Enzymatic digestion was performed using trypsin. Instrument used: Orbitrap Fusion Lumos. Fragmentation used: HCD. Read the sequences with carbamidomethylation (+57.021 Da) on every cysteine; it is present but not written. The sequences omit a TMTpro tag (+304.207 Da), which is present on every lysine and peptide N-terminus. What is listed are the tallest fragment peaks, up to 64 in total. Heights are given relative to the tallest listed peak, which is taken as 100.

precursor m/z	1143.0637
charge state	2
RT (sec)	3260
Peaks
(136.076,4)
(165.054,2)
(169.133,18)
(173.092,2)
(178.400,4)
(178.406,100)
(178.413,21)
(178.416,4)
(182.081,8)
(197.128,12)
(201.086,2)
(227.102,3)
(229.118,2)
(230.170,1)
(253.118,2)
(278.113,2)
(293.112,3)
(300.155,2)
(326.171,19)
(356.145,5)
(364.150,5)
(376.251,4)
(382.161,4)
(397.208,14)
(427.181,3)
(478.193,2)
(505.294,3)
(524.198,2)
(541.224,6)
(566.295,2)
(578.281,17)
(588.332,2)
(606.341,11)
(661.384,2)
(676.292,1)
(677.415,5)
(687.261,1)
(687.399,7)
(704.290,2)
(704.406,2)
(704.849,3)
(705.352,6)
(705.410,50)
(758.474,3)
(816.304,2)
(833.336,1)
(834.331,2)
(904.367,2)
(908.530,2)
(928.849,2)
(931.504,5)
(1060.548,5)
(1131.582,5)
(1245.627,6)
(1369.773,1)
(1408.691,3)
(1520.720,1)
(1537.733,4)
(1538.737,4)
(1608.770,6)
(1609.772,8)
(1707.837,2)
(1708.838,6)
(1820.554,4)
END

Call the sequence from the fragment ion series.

The 2+ precursor at m/z 1143.0637 corresponds to a neutral mass of 2284.113 Da.

y series | from C-terminus | start H2O + H+ (19.018):
y1 182.081: +163.063 = Y
y2 253.118: +71.037 = A
y3 382.161: +129.043 = E
y5 578.281: +196.120 = possibly P + V
Whole peptide (MH+) minus the last y ion: 1706.84 = a gap, left open

Here is the b series, read from the N-terminus and starting from a proton (1.007):
b1 376.251: +375.244 = A with the terminal +304.21
b2 505.294: +129.043 = E
b3 606.341: +101.047 = T
b4 705.410: +99.069 = V
b6 931.504: +226.094 = possibly E + P
b7 1060.548: +129.044 = E
b8 1131.582: +71.034 = A
b9 1245.627: +114.045 = N
b10 1408.691: +163.064 = Y
b11 1537.733: +129.042 = E
b12 1608.770: +71.037 = A
b13 1707.837: +99.067 = V

So far the sequence reads AETV[gap 226.094]EANYEAV[gap 196.120]EAY, with masses in place of the unread parts.

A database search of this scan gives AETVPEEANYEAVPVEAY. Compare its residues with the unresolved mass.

PE weighs 226.095, for the gap of 226.094.
PV weighs 196.121, for the gap of 196.120.
Its calculated mass is 2284.107 Da, and the precursor gives 2284.113.

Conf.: confident
Peaks accounted for:
mz,ion
182.08,y1+
253.12,y2+
382.16,y3+
578.28,y5+
376.25,b1+
505.29,b2+
606.34,b3+
705.41,b4+
931.50,b6+
1060.55,b7+
1131.58,b8+
1245.63,b9+
1408.69,b10+
1537.73,b11+
1608.77,b12+
1707.84,b13+
364.15,y3-H2O+
588.33,b3-H2O+
687.40,b4-H2O+
1520.72,b11-NH3+
677.42,a4+
300.16,EAV internal
326.17,VPE internal
356.15,PEE internal
397.21,EAVP internal
427.18,PEEA internal
478.19,EANY internal
541.22,PEEAN internal
704.29,PEEANY internal
136.08,Y immonium
1538.74,b11+ isotope
1609.77,b12+ isotope